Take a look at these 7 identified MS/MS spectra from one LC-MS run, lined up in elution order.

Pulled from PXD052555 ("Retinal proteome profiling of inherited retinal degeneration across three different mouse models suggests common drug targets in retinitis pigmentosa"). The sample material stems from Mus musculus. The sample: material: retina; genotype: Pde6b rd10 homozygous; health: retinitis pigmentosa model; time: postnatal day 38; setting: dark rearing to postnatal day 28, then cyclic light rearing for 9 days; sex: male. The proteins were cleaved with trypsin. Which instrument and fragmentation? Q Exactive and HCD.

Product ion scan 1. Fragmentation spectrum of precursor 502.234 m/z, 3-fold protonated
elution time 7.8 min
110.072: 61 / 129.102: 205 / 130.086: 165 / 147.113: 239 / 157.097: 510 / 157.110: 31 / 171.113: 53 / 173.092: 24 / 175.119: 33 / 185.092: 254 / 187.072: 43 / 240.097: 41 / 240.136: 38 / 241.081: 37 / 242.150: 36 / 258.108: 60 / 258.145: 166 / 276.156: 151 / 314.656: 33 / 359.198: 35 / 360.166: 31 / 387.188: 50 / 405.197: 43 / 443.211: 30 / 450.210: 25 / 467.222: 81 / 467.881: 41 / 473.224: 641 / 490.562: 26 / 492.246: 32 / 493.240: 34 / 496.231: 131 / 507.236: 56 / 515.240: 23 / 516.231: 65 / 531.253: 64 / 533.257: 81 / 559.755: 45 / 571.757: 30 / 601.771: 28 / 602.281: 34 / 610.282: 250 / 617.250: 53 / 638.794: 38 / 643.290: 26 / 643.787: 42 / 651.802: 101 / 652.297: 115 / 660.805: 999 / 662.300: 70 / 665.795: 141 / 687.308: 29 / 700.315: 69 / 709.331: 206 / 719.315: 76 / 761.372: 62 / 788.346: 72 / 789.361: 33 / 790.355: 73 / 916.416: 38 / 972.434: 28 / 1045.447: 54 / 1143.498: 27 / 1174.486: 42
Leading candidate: SPTTRGDAGEQEEK
ID confidence: 0.99
Next best: none in contention
Calculated mass: 1503.6801 Da; Bond coverage: 11 of 13; Protein match: Uncharacterized protein KIAA0513 (Kiaa0513, Q8R0A7); Species: Mus musculus; Neutral mass: 1503.680 Da
Matched peaks: {"y1-H2O": 129.102, "y1-NH3": 130.086, "y1": 147.113, "a2": 157.097, "b2": 185.092, "internal DA": 187.072, "internal EQ-H2O": 240.097, "internal EQ": 258.108, "a3": 258.145, "y2": 276.156, "y6 2+": 360.166, "b4": 387.188, "y3": 405.197, "y13 3+": 473.224, "p-H2O 3+": 496.231, "y4-H2O": 515.240, "y4-NH3": 516.231, "y4": 533.257, "y10 2+": 559.755, "y11-NH3 2+": 601.771, "y11 2+": 610.282, "y12-H2O 2+": 651.802, "y12-NH3 2+": 652.297, "y12 2+": 660.805, "y5": 662.300, "y13 2+": 709.331, "y6": 719.315, "y7": 790.355, "b10": 972.434}

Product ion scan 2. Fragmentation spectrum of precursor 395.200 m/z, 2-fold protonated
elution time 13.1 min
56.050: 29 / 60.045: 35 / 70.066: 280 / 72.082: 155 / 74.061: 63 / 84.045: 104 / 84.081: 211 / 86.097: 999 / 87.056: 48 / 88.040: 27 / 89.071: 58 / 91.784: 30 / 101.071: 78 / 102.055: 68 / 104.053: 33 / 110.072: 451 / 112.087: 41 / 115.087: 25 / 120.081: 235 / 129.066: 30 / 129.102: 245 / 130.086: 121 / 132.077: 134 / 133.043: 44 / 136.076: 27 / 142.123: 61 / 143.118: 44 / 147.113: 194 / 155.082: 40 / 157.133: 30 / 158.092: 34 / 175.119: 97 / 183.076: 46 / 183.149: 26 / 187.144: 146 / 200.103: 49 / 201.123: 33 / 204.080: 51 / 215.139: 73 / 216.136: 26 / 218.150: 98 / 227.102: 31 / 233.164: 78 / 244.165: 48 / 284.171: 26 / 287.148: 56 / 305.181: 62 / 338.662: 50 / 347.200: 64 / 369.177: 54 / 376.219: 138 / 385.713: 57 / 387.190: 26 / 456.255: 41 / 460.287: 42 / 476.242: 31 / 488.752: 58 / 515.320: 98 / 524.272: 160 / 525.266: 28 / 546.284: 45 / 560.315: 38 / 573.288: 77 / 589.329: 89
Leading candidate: NC(cam)PISAK
ID confidence: 0.95
Next best: none in contention
Calculated mass: 788.3851 Da; Bond coverage: 4 of 6; Protein match: Microtubule-actin cross-linking factor 1, isoforms 1/2/3/4 (Macf1, Q9QXZ0); Species: Mus musculus; Neutral mass: 788.385 Da
Matched peaks: {"S immonium": 60.045, "P immonium": 70.066, "K-NH3 immonium": 84.081, "L/I immonium": 86.097, "a1": 87.056, "y1-H2O": 129.102, "y1-NH3": 130.086, "C(cam) immonium": 133.043, "y1": 147.113, "y2-NH3": 201.123, "y2": 218.150, "y3": 305.181, "y5": 515.320}

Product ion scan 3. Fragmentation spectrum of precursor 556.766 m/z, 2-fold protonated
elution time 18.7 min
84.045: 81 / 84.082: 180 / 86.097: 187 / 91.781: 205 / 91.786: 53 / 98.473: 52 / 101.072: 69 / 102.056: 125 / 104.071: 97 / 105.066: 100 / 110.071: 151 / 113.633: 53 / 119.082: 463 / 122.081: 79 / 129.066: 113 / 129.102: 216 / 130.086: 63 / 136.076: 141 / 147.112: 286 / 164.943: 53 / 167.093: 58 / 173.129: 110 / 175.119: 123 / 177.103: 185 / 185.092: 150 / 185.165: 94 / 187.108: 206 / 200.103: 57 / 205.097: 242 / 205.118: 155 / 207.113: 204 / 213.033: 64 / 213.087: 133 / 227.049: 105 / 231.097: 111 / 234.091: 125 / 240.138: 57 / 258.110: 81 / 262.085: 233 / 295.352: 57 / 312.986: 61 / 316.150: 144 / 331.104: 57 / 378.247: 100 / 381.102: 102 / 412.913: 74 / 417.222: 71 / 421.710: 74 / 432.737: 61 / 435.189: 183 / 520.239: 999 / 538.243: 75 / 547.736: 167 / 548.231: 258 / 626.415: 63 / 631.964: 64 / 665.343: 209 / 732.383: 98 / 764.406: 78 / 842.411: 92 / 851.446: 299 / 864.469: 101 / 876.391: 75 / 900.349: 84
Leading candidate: TC(cam)SVSSSGSIK
ID confidence: 0.90
Next best: none in contention
Calculated mass: 1111.5179 Da; Bond coverage: 4 of 10; Protein match: Protein phosphatase 1 regulatory subunit 29 (Elfn2, Q68FM6); Species: Mus musculus; Neutral mass: 1111.517 Da
Matched peaks: {"K-NH3 immonium": 84.082, "L/I immonium": 86.097, "y1-H2O": 129.102, "y1-NH3": 130.086, "y1": 147.112, "a2": 234.091, "b2": 262.085, "b3-H2O": 331.104, "y9-H2O 2+": 417.222, "y7": 665.343, "y8": 764.406, "y9": 851.446}

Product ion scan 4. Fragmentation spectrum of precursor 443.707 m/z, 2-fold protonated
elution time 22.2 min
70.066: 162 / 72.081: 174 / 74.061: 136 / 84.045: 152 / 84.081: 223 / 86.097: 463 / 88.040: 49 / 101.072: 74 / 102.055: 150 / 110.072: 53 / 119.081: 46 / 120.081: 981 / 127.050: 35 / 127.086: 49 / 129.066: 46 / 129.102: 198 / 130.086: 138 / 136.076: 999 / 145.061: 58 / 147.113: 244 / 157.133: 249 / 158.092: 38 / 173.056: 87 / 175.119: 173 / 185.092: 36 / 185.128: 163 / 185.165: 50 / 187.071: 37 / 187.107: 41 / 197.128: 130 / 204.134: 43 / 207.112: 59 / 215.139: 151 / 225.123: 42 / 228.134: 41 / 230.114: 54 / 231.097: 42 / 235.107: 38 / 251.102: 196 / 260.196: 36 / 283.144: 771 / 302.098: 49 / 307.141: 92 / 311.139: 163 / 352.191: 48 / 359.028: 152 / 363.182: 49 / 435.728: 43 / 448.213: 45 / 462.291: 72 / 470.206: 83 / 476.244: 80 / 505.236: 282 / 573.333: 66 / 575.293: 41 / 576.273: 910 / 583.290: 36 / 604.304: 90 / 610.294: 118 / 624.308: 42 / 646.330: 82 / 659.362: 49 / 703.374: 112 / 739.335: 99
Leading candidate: FYAGGSER
ID confidence: 0.99
Next best: none in contention
Calculated mass: 885.3981 Da; Bond coverage: 5 of 7; Protein match: NSFL1 cofactor p47 (Nsfl1c, Q9CZ44); Species: Mus musculus; Neutral mass: 885.399 Da
Matched peaks: {"E-H2O immonium": 84.045, "internal AG-CO": 101.072, "E immonium": 102.055, "F immonium": 120.081, "internal GS-H2O": 127.050, "internal AG": 129.066, "Y immonium": 136.076, "internal GS": 145.061, "y1-NH3": 158.092, "y1": 175.119, "internal YA-CO": 207.112, "internal YA": 235.107, "a2": 283.144, "b2": 311.139, "y4": 448.213, "y5": 505.236, "y6": 576.273, "y7": 739.335}

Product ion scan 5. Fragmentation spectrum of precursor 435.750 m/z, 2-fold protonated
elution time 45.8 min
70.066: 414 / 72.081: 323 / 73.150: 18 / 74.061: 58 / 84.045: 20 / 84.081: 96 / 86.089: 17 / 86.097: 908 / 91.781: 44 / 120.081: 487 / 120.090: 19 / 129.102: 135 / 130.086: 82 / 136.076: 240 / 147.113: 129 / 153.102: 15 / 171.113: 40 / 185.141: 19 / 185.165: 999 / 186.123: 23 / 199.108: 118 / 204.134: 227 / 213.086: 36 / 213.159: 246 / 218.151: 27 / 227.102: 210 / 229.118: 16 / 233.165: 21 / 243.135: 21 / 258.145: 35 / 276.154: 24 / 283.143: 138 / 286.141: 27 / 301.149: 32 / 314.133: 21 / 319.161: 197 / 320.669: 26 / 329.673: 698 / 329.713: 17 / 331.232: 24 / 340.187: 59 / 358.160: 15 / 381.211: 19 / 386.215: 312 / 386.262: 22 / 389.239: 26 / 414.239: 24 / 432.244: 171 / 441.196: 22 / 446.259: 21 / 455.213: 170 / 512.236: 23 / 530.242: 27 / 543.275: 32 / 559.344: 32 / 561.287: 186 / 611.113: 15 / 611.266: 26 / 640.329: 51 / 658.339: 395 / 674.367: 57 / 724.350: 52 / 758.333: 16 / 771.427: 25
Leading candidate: VLPPSTEK
ID confidence: 0.98
Next best: none in contention
Calculated mass: 869.4858 Da; Bond coverage: 5 of 7; Neutral mass: 869.485 Da
Matched peaks: {"P immonium": 70.066, "V immonium": 72.081, "T immonium": 74.061, "E-H2O immonium": 84.045, "K-NH3 immonium": 84.081, "L/I immonium": 86.097, "y1-H2O": 129.102, "y1-NH3": 130.086, "y1": 147.113, "a2": 185.165, "b2": 213.159, "y2-H2O": 258.145, "y2": 276.154, "internal PST": 286.141, "y6-H2O 2+": 320.669, "y6 2+": 329.673, "y7 2+": 386.215, "internal PPSTE": 512.236, "y5-H2O": 543.275, "y5": 561.287, "y6-H2O": 640.329, "y6": 658.339, "y7": 771.427}
Apparently also in the isolation window: TPDIDLAK (2+), giving b2 199.108, y2 218.151, b3 314.133, y3 331.232, y4 446.259, y5 559.344, y6 674.367

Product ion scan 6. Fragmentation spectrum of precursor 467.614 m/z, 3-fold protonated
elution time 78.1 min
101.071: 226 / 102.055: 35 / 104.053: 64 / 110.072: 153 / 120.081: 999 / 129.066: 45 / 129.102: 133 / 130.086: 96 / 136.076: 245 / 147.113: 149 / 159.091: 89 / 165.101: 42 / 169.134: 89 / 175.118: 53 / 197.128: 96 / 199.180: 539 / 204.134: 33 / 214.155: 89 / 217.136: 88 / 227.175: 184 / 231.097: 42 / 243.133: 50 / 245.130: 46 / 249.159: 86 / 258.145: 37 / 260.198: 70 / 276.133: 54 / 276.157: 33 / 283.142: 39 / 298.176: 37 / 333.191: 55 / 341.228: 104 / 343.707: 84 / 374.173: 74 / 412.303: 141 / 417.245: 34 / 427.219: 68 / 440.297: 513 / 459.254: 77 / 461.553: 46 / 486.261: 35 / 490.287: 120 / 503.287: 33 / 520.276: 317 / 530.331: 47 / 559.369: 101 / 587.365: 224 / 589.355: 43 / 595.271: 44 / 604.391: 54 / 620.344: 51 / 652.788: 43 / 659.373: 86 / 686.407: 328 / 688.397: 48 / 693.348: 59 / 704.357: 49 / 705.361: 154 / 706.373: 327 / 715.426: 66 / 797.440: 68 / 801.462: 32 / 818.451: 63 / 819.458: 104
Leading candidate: RALVFQPVTELK
ID confidence: 0.99
Next best: none in contention
Calculated mass: 1399.8187 Da; Bond coverage: 8 of 11; Protein match: ATP-dependent 6-phosphofructokinase, muscle type (Pfkm, P47857); Species: Mus musculus; Neutral mass: 1399.820 Da
Matched peaks: {"Q immonium": 101.071, "E immonium": 102.055, "F immonium": 120.081, "y1-H2O": 129.102, "y1-NH3": 130.086, "y1": 147.113, "y2": 260.198, "internal PVT": 298.176, "b3": 341.228, "y6 2+": 343.707, "a4": 412.303, "internal PVTE": 427.219, "b4": 440.297, "y4": 490.287, "a5": 559.369, "b5": 587.365, "y5": 589.355, "y6": 686.407, "b6": 715.426, "y7-NH3": 797.440}

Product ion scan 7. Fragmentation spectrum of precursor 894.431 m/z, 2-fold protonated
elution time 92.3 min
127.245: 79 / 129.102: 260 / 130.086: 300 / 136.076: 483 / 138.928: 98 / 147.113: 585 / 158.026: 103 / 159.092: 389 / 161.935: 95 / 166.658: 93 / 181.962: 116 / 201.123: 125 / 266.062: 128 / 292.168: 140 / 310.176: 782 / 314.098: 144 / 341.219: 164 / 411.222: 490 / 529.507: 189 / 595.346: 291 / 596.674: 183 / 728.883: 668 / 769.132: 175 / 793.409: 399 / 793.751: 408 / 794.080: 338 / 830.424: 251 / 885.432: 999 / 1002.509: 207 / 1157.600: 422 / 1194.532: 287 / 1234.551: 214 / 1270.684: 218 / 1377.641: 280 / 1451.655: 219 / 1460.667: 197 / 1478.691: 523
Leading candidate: ESDWLQYRDLATYK
ID confidence: 0.99
Next best: none in contention
Calculated mass: 1786.8526 Da; Bond coverage: 7 of 13; Neutral mass: 1786.847 Da
Matched peaks: {"y1-H2O": 129.102, "y1-NH3": 130.086, "Y immonium": 136.076, "y1": 147.113, "W immonium": 159.092, "y2-H2O": 292.168, "y2": 310.176, "b3-H2O": 314.098, "y3": 411.222, "y5": 595.346, "y11 2+": 728.883, "p-H2O 2+": 885.432, "y9": 1157.600, "y10": 1270.684, "b11": 1377.641, "b12": 1478.691}